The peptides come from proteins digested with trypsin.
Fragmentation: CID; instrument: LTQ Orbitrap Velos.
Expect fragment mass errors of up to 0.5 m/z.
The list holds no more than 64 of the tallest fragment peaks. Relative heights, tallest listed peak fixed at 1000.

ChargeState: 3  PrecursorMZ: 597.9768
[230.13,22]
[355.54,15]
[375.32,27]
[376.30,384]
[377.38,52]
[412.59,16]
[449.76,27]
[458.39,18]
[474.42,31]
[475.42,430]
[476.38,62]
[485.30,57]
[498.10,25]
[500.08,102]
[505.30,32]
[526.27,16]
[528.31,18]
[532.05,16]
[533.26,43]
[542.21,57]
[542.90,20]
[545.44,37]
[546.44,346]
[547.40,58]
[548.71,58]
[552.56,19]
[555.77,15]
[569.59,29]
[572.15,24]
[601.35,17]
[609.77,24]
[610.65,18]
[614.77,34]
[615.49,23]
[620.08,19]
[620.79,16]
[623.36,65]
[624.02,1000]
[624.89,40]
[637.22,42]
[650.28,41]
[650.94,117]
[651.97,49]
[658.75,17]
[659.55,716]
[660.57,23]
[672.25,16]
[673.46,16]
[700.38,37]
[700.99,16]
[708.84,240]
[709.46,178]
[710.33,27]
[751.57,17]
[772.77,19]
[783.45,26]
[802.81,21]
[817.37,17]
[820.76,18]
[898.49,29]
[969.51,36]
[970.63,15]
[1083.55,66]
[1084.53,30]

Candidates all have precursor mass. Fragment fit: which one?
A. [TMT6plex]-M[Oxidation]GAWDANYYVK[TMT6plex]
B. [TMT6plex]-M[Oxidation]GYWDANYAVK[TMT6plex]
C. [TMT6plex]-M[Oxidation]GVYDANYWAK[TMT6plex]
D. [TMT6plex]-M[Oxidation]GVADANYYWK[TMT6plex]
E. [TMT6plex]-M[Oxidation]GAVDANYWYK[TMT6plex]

Candidate B, [TMT6plex]-M[Oxidation]GYWDANYAVK[TMT6plex]. b and y ions with a match: 6 for A, 12 for B, 5 for C, 4 for D and 4 for E.

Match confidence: fairly confident
Fragment matches: 624.02 b8^2; 659.55 b9^2; 475.42 y2; 376.30 y1; 546.44 y3; 708.84 b10^2 or y10^2; 709.46 y4; 1083.55 b7; 547.40 y3 M+1; 485.30 b6^2; 533.26 b7-18^2; 969.51 b6; 505.30 y7^2; 1084.53 b7 M+1; 898.49 b5; 710.33 y4 M+1; 449.76 b5^2; 783.45 b4; 970.63 b6 M+1